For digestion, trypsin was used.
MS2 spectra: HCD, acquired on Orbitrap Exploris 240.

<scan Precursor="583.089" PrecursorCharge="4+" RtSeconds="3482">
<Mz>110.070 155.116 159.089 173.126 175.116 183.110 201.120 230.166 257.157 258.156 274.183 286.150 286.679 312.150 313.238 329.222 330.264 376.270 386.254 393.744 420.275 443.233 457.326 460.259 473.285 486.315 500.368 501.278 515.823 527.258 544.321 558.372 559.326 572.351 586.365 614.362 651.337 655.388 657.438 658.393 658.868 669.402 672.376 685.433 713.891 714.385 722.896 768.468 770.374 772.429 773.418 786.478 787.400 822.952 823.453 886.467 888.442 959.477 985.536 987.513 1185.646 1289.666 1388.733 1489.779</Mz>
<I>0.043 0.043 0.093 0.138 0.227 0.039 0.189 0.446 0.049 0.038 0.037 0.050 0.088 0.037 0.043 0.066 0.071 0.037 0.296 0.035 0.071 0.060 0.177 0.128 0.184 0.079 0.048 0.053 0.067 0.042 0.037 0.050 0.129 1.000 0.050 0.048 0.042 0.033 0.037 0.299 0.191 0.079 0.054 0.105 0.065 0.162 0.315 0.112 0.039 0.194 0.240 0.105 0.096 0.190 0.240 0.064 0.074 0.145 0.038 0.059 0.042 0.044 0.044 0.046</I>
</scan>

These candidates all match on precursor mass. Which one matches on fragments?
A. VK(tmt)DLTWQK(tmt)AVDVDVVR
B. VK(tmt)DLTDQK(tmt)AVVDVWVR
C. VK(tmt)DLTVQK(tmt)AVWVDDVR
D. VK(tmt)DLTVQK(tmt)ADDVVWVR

Best fit: D

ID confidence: 0.99
Peak assignments: 159.089 immonium W, 173.126 internal TV-CO, 175.116 y1, 183.110 internal TV-H2O, 201.120 internal TV, 230.166 cleaved tag, 257.157 y2-NH3, 258.156 internal VW-CO, 274.183 y2, 286.150 internal VW, 286.679 b3 2+, 393.744 b5 2+, 443.233 y3-NH3, 457.326 b2, 460.259 y3, 473.285 internal K(tmt)D, 486.315 internal QK(tmt), 544.321 internal K(tmt)AD, 559.326 y4, 572.351 b3, 586.365 internal K(tmt)DL, 657.438 a4, 658.393 y5, 658.868 y9 2+, 672.376 internal QK(tmt)AD, 685.433 b4, 713.891 y10-H2O 2+, 714.385 y10-NH3 2+, 722.896 y10 2+, 768.468 b5-H2O, 772.429 y11 2+, 773.418 y6, 786.478 b5, 822.952 y12 2+, 823.453 y12 2+ M+1, 888.442 y7, 959.477 y8